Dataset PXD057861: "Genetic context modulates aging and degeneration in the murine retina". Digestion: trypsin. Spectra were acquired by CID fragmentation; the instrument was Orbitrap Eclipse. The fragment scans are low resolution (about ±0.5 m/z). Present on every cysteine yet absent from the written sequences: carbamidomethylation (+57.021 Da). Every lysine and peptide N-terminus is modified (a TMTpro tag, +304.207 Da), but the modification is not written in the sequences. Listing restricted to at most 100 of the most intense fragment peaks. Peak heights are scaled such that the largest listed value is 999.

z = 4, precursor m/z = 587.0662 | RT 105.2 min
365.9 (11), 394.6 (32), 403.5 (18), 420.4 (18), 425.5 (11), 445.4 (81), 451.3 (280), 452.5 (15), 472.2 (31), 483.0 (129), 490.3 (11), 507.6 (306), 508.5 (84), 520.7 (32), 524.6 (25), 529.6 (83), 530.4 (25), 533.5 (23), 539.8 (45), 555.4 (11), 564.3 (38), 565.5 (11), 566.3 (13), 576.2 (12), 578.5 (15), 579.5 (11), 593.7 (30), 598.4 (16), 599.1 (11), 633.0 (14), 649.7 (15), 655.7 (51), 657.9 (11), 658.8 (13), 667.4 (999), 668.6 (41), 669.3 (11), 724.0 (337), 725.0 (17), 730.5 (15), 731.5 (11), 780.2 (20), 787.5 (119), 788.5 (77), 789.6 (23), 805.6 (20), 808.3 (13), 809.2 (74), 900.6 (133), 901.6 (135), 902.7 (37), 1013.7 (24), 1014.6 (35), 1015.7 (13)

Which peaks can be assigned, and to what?
451.3: y1 +K
805.6: y4 +PEQ
529.6: y6(2+) +DH
593.7: y7(2+) +Q
445.4: y8(3+) +F
483.0: y9(3+) +L
787.5: b4
900.6: b5 +L
1013.7: b6 +L
507.6: b6(2+)

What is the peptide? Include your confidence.
DYFGLLFQDHPEQK
Confidence in the match: 0.99
Alternative assignments: none

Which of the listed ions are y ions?
y1, y4, y6, y7, y8 and y9.

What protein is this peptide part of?
Band 4.1-like protein 2 (Epb41l2, O70318), residues 250 to 263.